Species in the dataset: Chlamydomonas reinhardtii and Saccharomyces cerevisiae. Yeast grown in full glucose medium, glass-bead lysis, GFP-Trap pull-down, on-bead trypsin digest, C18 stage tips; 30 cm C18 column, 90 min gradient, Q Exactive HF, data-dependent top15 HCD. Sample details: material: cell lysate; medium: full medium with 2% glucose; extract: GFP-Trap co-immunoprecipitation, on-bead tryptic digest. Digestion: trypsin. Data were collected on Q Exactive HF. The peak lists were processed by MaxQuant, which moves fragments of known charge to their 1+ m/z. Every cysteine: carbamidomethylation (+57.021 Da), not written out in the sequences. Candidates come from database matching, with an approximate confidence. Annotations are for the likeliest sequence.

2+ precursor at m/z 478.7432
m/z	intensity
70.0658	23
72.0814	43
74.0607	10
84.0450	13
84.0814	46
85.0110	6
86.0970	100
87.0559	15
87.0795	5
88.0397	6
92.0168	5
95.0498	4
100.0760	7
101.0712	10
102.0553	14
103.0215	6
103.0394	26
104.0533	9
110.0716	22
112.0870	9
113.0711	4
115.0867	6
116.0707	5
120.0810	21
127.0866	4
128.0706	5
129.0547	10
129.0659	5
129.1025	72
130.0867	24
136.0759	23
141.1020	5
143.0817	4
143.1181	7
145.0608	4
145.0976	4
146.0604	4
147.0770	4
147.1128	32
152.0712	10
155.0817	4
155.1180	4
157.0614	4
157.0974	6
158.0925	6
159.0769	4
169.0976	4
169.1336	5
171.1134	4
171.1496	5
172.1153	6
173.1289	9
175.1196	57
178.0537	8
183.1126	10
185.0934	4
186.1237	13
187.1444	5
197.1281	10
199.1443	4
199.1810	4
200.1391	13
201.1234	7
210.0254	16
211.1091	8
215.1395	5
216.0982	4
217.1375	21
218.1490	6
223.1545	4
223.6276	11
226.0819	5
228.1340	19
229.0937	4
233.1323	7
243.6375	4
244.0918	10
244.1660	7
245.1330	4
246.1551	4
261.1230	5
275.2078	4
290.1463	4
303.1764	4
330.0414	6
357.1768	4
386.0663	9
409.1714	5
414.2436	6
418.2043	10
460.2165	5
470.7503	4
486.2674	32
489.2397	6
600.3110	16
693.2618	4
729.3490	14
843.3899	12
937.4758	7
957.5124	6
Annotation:
m/z 175.1196: y1
m/z 290.1463: y2
m/z 486.2674: y4
m/z 243.6375: y4 2+
m/z 600.3110: y5
m/z 729.3490: y6
m/z 843.3899: y7
m/z 228.1340: b2
m/z 357.1768: b3
m/z 158.0925: y1-NH3
m/z 211.1091: b2-NH3
m/z 200.1391: a2
m/z 70.0658: immonium P
m/z 72.0814: immonium V
m/z 84.0450: immonium E-H2O
m/z 86.0970: immonium L/I
m/z 87.0559: immonium N
m/z 88.0397: immonium D
m/z 102.0553: immonium E
m/z 112.0870: immonium R-NH3
Leading candidate: INENPVDR
Certainty: secure, 99%
Other possibilities: none
Mods: none; Calculated monoisotopic mass: 955.4723 Da; Error: -0.5 ppm; Intensity explained: 36%; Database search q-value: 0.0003; Taxon: Saccharomyces cerevisiae; Measured neutral mass: 955.472 Da; Order not shown by the fragments: P5-V6